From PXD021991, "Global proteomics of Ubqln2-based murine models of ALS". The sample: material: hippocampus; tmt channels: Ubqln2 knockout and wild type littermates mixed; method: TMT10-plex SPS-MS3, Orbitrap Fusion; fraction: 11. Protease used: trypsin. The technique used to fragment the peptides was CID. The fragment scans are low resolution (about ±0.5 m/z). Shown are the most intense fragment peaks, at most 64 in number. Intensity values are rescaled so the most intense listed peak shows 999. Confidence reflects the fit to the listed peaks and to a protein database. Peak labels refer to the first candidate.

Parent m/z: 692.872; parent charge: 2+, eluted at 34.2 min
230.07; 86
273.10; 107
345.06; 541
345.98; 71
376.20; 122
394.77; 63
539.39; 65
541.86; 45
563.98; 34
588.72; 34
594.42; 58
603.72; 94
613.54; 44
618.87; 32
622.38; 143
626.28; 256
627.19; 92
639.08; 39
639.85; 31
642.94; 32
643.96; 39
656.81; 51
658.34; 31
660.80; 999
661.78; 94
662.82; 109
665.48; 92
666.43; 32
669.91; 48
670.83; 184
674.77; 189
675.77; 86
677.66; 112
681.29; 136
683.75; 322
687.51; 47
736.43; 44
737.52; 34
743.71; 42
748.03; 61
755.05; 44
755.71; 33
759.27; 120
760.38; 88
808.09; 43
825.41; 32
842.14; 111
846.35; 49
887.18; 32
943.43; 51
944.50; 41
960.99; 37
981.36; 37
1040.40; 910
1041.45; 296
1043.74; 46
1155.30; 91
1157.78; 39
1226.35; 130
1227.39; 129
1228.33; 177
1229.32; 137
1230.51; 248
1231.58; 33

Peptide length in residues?
8 residues.

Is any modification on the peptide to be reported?
Yes, the peptide is modified: a TMT 6/10/11-plex tag on the N-terminus and a TMT 6/10/11-plex tag on K8.

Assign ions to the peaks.
1040.40 (y7); 345.06 (b1); 683.75 (prec-H2O++); 1041.45 (y7 iso1); 626.28 (y3); 376.20 (y1); 759.27 (b5); 627.19 (y3 iso1); 539.39 (y2); 943.43 (y6); 846.35 (b6); 981.36 (a7); 825.41 (y5-NH3)

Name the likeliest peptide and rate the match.
1. (tmt)-DPTSESYK(tmt) | very high, 99%

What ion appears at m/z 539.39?
The m/z 539.39 peak is y2, meaning the last 2 residues (YK), charge 1+.

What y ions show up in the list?
y1, y2, y3, y6 and y7.